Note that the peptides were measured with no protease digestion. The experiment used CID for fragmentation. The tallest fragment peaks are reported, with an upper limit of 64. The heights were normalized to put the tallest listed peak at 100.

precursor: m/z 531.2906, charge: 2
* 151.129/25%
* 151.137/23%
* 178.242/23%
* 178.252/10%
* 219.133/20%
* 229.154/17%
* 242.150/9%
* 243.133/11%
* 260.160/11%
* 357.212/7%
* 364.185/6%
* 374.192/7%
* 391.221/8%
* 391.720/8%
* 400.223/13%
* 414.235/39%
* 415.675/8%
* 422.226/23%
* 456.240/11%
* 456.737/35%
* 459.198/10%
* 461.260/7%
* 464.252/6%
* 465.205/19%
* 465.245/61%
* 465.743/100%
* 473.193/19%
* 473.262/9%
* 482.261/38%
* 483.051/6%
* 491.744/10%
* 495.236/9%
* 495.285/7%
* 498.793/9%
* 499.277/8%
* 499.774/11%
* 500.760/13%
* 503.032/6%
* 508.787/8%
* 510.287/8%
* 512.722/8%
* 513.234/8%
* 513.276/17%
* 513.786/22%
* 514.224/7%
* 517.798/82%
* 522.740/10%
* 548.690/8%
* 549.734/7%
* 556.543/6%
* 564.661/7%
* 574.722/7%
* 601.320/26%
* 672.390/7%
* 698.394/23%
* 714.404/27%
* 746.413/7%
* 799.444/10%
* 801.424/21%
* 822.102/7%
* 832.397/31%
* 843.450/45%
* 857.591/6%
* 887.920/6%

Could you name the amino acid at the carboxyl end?
L/I = leucine or isoleucine.

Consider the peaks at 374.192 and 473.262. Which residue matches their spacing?
With a residue mass of 99.068, valine (V) matches the gap of 99.070.

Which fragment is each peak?
y_2 219.133
y_4 461.260
b_3 374.192
b_4 473.262
b_5 601.320
b_6 714.404
b_7 843.450
b_7^2+ 422.226
b_8^2+ 465.743
b_8-H2O^2+ 456.737

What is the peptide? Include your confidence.
VHHVQLESL (confidence 0.99)

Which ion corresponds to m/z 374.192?
The identity of the m/z 374.192 peak is b_3: the first 3 residues (VHH), charge 1+.